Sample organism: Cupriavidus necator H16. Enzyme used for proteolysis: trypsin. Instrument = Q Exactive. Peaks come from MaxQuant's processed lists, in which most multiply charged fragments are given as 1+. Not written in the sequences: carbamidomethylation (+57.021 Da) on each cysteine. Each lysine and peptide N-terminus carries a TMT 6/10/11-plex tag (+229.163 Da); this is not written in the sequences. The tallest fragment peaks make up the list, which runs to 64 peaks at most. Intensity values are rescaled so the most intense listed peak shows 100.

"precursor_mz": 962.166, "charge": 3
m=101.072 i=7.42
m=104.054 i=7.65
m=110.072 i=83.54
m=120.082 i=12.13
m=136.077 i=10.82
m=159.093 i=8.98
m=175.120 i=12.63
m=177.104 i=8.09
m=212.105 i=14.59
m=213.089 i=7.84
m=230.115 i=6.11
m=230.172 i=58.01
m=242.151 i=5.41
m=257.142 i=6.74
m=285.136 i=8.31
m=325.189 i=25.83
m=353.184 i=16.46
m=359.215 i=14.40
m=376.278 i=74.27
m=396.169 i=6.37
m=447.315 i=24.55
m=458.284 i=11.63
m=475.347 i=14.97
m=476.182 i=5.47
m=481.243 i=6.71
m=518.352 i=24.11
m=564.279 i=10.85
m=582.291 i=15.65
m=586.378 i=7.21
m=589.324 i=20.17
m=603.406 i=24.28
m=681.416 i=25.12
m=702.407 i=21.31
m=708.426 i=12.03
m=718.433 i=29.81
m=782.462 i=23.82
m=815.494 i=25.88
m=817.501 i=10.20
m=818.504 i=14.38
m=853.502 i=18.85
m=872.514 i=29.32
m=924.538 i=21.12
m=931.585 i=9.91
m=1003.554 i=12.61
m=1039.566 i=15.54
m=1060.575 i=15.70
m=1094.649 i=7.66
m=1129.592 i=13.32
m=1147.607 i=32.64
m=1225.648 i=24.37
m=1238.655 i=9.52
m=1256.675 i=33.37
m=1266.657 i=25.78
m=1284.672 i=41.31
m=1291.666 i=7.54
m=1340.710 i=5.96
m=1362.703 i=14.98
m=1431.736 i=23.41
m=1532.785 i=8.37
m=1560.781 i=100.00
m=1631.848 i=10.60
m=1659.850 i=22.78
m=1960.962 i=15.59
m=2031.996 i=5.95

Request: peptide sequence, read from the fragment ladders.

The neutral mass of the precursor (m/z 962.166, 3+) is 2883.476 Da.

y series read C-terminus first; origin at water plus a proton (19.018):
y1 376.278: +357.260 = K(+229.16)
y2 447.315: +71.037 = A
y3 518.352: +71.037 = A
y4 681.416: +163.064 = Y
y5 782.462: +101.046 = T
y6 853.502: +71.040 = A
y7 924.538: +71.036 = A
y8 1039.566: +115.028 = D
y9 1225.648: +186.082 = W
From the end of the y ladder to the whole peptide (MH+): 1658.84 = a gap of unknown composition

We read the b series from the N-terminus, starting from a proton (1.007):
b1 359.215: +358.208 = E with the terminal +229.16
b2 458.284: +99.069 = V
b3 589.324: +131.040 = M
b4 702.407: +113.083 = L/I
b5 815.494: +113.087 = L/I
b6 872.514: +57.020 = G
b7 1003.554: +131.040 = M
b8 1060.575: +57.021 = G
b9 1147.607: +87.032 = S
b10 1284.672: +137.065 = H
b11 1431.736: +147.064 = F
b12 1560.781: +129.045 = E
b13 1659.850: +99.069 = V
b15 1960.962: +301.112 = a gap consistent with D + W
b16 2031.996: +71.034 = A

The matching peptide is EVMLLGMGSHFEVWDAATYAAK; 2883.471 Da is its calculated mass. The mass differences alone cannot distinguish L from I.

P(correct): 0.99
Peak assignments: 376.278 y1; 447.315 y2; 518.352 y3; 681.416 y4; 782.462 y5; 853.502 y6; 924.538 y7; 1039.566 y8; 1225.648 y9; 359.215 b1; 458.284 b2; 589.324 b3; 702.407 b4; 815.494 b5; 872.514 b6; 1003.554 b7; 1060.575 b8; 1147.607 b9; 1284.672 b10; 1431.736 b11; 1560.781 b12; 1659.850 b13; 1960.962 b15; 2031.996 b16; 1129.592 b9-H2O; 1266.657 b10-H2O; 1256.675 a10; 1532.785 a12; 1631.848 a13; 257.142 internal-HF-CO; 285.136 internal-HF; 104.054 Imm-M; 110.072 Imm-H; 120.082 Imm-F; 136.077 Imm-Y; 159.093 Imm-W; 230.172 tag ion